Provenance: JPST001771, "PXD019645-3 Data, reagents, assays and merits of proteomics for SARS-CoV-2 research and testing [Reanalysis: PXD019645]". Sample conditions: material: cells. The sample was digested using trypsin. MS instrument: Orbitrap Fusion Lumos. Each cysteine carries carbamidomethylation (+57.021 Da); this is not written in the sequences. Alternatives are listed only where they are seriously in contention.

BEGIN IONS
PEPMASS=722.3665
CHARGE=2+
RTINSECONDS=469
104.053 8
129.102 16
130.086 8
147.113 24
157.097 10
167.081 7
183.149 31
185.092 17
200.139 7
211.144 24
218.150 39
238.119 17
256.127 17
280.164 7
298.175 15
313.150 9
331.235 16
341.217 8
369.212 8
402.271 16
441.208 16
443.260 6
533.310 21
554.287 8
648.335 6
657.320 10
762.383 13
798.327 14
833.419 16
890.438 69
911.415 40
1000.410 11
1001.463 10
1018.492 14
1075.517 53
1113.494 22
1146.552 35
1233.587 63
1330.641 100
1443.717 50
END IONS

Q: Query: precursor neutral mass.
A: 1442.718 Da, which is the difference m/z − 1.00728 multiplied by 2.

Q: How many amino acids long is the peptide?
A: The peptide has 15 residues.

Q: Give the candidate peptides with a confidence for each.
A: LPSAGQGANDMALAK (99%)

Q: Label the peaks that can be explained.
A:
1330.641: y14
890.438: y9
1233.587: y13
1075.517: y11
1443.717: precursor
911.415: b10
218.150: y2
1146.552: y12
183.149: a2
147.113: y1
211.144: b2
1113.494: b12
533.310: y5
238.119: internal PSA-H2O
256.127: internal PSA
185.092: internal PS
331.235: y3
441.208: internal PSAGQ
833.419: y8
129.102: y1-H2O
402.271: y4
298.175: b3
1018.492: y10
762.383: y7
157.097: internal PS-CO
1001.463: y10-NH3
313.150: internal PSAG
130.086: y1-NH3
341.217: a4
104.053: immonium M
554.287: b6
369.212: b4
280.164: b3-H2O
200.139: y2-H2O
167.081: internal PS-H2O
648.335: y6

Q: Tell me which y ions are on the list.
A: y1, y2, y3, y4, y5, y6, y7, y8, y9, y10, y11, y12, y13 and y14.

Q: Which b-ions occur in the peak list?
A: b2, b3, b4, b6, b10 and b12.